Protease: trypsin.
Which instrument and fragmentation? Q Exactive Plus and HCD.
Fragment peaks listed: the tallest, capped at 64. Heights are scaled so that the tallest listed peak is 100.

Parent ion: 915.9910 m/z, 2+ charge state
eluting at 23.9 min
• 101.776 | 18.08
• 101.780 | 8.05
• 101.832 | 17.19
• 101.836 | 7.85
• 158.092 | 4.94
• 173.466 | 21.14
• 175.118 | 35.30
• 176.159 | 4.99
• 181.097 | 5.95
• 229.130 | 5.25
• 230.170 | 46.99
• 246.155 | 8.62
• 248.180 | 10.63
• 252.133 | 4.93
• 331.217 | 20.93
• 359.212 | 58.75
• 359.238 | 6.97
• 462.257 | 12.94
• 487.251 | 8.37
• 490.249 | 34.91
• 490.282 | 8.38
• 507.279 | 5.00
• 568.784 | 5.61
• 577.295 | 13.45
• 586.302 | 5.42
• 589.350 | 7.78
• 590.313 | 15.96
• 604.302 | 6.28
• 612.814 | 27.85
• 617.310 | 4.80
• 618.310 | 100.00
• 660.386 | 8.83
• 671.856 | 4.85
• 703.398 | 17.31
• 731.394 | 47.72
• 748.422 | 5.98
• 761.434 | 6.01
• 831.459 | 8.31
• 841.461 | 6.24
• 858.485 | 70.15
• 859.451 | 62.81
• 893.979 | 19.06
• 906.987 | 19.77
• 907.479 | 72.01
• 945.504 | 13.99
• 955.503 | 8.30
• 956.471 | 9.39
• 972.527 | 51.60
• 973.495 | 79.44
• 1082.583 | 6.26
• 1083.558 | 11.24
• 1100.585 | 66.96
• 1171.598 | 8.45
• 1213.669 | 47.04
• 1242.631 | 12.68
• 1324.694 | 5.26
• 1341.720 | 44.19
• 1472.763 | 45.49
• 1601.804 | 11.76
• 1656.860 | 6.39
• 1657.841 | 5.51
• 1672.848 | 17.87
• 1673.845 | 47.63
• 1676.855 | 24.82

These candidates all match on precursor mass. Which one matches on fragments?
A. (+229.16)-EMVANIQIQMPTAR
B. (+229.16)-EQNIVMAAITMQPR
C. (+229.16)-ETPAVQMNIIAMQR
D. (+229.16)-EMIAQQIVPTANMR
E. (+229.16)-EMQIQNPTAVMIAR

The peptide is (+229.16)-EMQIQNPTAVMIAR (E). The b and y ion matches total 7 for A, 4 for B, 5 for C, 6 for D and 20 for E.

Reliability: 99%
Peak assignments:
* 618.310 = b3+
* 973.495 = b6+
* 907.479 = prec-NH3++
* 858.485 = y8+
* 1100.585 = y10+
* 859.451 = b5+
* 359.212 = b1+
* 972.527 = y9+
* 731.394 = b4+
* 1213.669 = y11+
* 230.170 = cleaved tag
* 175.118 = y1+
* 490.249 = b2+
* 331.217 = a1+
* 906.987 = prec-H2O++
* 703.398 = a4+
* 590.313 = a3+
* 945.504 = a6+
* 462.257 = a2+
* 1242.631 = b9+
* 1083.558 = y10-NH3+
* 956.471 = b6-NH3+
* 660.386 = y6+
* 246.155 = y2+
* 1171.598 = b8+
* 490.282 = y4+
* 831.459 = a5+
* 589.350 = y5+
* 359.238 = y3+
* 1656.860 = b13+
* 1082.583 = y10-H2O+
* 841.461 = y8-NH3+
* 761.434 = y7+
* 229.130 = y2-NH3+
* 158.092 = y1-NH3+